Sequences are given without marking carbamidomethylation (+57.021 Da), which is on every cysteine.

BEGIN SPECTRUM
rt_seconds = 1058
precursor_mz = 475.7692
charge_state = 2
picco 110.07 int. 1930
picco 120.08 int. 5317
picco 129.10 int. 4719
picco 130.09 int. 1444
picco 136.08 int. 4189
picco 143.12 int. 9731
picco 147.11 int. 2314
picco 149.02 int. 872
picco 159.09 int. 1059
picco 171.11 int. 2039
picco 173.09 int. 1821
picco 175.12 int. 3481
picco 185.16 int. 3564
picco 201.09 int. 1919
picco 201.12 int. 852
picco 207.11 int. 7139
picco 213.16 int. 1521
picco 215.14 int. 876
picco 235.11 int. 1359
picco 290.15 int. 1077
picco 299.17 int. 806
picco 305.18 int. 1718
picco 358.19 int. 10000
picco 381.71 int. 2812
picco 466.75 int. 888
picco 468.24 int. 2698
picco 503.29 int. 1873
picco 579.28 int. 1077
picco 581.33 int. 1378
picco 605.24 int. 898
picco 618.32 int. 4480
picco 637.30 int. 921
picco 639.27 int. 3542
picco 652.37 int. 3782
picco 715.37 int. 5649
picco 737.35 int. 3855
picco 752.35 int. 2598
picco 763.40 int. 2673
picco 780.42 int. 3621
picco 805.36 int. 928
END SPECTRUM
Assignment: GIQAIYGTK (very high, 99%)
Modifications: none | Molecular formula: C43H71N11O13 | Calculated monoisotopic mass: 949.5233 Da | Share of listed intensity explained: 39% | Backbone bonds with an ion: 6 of 8 | Residues the ladder does not order: G1-I2, G7-T8
Peaks accounted for: 129.10 is y1-H2O, 130.09 is y1-NH3, 136.08 is Imm-Y, 143.12 is a2, 147.11 is y1, 171.11 is b2, 299.17 is b3, 305.18 is y3, 381.71 is y7-H2O^2, 468.24 is y4, 581.33 is y5, 652.37 is y6, 763.40 is y7-NH3, 780.42 is y7

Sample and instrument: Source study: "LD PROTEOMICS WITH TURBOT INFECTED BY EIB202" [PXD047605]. The sample originates from Scophthalmus maximus. Recorded for this sample: material: liver lipid droplets; time: 48 hours post-injection; treatment: PBS injection (control). Digestion of the proteins employed trypsin. Spectra were acquired by HCD fragmentation; the instrument was Q Exactive HF.